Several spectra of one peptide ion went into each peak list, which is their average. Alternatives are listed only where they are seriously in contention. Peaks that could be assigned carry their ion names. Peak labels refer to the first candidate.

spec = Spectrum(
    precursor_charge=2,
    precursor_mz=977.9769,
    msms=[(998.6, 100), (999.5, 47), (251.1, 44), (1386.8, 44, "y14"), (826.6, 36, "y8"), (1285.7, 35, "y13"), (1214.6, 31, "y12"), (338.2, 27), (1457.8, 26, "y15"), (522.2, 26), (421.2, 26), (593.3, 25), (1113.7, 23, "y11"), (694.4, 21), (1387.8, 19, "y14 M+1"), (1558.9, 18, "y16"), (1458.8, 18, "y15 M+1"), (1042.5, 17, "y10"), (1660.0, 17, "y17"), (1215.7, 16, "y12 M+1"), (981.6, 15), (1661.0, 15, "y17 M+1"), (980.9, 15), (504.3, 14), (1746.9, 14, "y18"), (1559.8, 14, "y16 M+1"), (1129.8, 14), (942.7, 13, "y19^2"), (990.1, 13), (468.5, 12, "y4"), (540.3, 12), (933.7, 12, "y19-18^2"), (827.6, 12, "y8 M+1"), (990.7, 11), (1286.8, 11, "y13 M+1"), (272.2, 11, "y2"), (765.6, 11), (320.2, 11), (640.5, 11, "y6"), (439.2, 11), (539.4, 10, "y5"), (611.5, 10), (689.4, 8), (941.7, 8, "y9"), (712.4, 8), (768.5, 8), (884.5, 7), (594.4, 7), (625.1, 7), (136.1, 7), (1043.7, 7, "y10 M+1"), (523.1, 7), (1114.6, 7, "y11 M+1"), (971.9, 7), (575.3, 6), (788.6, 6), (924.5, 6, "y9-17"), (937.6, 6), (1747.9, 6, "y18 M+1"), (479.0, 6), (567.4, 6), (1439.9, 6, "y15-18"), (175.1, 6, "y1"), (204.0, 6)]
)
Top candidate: AHSTTATATATDGETAPVPR 0.99
Elemental formula: C80H131N25O32; Theoretical neutral mass: 1953.9392 Da; Explained intensity: 46%; Bond coverage: 17 of 19; Order taken from the database: G13-E14, P17-V18

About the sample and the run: Organism: Zea mays. Which fragmentation method? HCD. Fragments were measured at unit resolution, so match them within 0.5 m/z.